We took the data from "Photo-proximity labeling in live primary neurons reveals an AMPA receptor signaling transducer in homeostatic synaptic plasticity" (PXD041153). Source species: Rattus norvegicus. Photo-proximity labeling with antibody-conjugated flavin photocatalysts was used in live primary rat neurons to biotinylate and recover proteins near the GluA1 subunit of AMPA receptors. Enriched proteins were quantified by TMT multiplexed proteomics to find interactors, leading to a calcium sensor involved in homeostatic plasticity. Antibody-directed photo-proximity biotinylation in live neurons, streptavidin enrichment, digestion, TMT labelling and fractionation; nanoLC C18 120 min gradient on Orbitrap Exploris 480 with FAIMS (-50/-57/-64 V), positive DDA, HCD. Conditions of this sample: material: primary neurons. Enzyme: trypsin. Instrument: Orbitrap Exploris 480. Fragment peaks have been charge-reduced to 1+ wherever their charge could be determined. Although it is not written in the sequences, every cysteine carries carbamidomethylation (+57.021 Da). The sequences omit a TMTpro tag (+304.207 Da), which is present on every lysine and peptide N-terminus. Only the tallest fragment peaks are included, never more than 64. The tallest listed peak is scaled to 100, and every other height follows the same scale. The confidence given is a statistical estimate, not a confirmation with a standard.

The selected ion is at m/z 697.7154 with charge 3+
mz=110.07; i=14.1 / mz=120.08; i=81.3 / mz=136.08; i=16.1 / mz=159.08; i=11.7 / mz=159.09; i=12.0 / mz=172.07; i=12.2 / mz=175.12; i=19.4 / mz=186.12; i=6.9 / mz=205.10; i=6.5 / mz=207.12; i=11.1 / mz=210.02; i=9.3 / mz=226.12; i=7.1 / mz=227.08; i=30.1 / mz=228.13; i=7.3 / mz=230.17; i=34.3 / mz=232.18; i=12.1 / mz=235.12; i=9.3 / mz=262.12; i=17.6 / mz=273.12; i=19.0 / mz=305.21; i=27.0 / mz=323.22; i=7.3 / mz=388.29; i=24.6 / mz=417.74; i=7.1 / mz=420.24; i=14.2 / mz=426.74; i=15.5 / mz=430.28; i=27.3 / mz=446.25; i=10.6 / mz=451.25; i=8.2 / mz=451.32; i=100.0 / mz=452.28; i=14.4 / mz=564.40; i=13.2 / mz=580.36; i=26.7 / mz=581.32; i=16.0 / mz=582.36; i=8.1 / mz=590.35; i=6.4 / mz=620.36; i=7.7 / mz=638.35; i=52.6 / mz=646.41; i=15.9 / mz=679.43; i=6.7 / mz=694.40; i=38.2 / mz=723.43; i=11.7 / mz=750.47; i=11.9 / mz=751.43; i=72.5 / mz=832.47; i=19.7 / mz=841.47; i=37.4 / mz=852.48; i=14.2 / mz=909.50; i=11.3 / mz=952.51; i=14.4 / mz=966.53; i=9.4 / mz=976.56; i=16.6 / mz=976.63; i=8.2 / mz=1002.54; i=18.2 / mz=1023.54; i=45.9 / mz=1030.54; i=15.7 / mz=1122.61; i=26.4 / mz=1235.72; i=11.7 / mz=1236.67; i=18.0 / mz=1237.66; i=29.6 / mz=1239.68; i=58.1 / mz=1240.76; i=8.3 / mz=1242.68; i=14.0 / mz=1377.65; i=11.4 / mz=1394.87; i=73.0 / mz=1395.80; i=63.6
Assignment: FEGLTGNVQFNEK
Conf.: near certain, 99%
Mods: only the fixed ones | Elemental formula: C82[13C]14H149N19[15N]4O28 | Backbone bonds with an ion: 12 of 12 | Protein match: Glutamate receptor 1 (Gria1, P19490) | Organism: Rattus norvegicus | Precursor neutral mass: 2090.124 Da | Residues whose order the peaks leave open: none
Annotated peaks:
- immonium F, 120.08
- internal-TG, 159.08
- internal-GN, 172.07
- internal-VQ, 228.13
- internal-FN, 262.12
- internal-TGN, 273.12
- intact tag, 305.21
- y1, 451.32
- b1, 452.28
- y2, 580.36
- b2, 581.32
- b3, 638.35
- y3, 694.40
- a4, 723.43
- b4, 751.43
- y4, 841.47
- b5, 852.48
- b6, 909.50
- y5-NH3, 952.51
- b7, 1023.54
- b8, 1122.61